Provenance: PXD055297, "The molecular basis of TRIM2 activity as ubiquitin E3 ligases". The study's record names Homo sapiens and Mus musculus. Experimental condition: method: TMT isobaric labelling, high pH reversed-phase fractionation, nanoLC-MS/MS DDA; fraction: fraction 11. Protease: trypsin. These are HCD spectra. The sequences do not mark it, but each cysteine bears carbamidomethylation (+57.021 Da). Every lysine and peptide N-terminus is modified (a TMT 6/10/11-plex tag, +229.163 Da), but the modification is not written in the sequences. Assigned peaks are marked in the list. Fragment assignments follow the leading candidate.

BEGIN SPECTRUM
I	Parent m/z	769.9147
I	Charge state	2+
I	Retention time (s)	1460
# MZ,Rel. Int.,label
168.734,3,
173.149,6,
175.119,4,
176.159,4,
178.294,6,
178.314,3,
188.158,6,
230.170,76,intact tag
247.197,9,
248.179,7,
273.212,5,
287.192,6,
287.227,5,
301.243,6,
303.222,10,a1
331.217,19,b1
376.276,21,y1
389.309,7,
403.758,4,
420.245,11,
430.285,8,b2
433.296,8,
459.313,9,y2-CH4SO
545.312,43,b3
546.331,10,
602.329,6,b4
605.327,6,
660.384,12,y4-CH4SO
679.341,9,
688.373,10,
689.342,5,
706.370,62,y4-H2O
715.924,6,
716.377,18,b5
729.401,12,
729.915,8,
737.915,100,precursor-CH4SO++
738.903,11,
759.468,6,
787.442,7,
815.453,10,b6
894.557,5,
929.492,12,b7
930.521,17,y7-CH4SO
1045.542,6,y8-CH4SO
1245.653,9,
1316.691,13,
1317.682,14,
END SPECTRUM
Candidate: TVDGNVNSM[Oxidation]K - very high, 99%
Modified residues: oxidation on M9
Formula: C58[13C]8H113N15[15N]2O22S
Monoisotopic mass: 1537.8176 Da
Precursor error: -1.8 ppm
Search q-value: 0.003
Protein match: Bridge-like lipid transfer protein family member 1 (Bltp1, A2AAE1)
Protein positions: 1189-1198
Organism: Mus musculus
Precursor neutral mass: 1537.815 Da
Order not fixed by the main ion series: S8-M9